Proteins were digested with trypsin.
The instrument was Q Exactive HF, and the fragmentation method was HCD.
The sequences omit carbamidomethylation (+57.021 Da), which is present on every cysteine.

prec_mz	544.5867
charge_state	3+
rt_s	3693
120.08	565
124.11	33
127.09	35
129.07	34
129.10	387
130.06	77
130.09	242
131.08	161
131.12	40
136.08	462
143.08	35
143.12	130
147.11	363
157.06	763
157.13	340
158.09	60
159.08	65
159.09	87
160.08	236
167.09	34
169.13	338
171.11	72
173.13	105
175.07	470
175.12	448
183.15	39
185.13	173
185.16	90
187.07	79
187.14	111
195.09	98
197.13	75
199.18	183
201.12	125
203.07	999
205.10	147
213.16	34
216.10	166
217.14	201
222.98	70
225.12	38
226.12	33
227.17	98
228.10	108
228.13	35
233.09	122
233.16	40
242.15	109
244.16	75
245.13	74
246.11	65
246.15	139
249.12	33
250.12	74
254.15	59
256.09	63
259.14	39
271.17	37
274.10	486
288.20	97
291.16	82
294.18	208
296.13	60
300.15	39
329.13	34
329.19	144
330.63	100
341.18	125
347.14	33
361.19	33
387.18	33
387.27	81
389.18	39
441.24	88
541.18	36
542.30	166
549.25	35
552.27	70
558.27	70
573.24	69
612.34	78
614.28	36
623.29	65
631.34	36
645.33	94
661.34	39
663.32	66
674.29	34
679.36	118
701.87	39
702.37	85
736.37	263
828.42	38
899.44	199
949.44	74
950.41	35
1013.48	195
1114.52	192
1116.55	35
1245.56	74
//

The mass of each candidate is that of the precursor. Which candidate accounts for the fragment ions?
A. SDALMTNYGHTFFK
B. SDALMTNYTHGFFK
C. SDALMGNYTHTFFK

A
How many b and y ions match? 14 for A, 12 for B and 11 for C.

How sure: secure, 99%
Assignments: 147.11 is y1; 294.18 is y2; 441.24 is y3; 542.30 is y4; 679.36 is y5; 736.37 is y6; 899.44 is y7; 1013.48 is y8; 1114.52 is y9; 1245.56 is y10; 623.29 is y10(2+); 203.07 is b2; 274.10 is b3; 387.18 is b4; 129.10 is y1-H2O; 130.09 is y1-NH3; 661.34 is y5-H2O; 549.25 is y9-NH3(2+); 614.28 is y10-H2O(2+); 256.09 is b3-H2O; 175.07 is a2; 246.11 is a3; 157.13 is AL-CO internal; 159.08 is DA-CO internal; 167.09 is GH-CO internal; 185.13 is AL internal; 187.07 is DA internal; 195.09 is GH internal; 205.10 is MT-CO internal; 216.10 is TN internal; 217.14 is LM-CO internal; 233.09 is MT internal; 245.13 is LM internal; 249.12 is TF internal; 296.13 is GHT internal; 300.15 is DAL internal; 329.13 is MTN-H2O internal; 347.14 is MTN internal; 120.08 is Imm-F; 136.08 is Imm-Y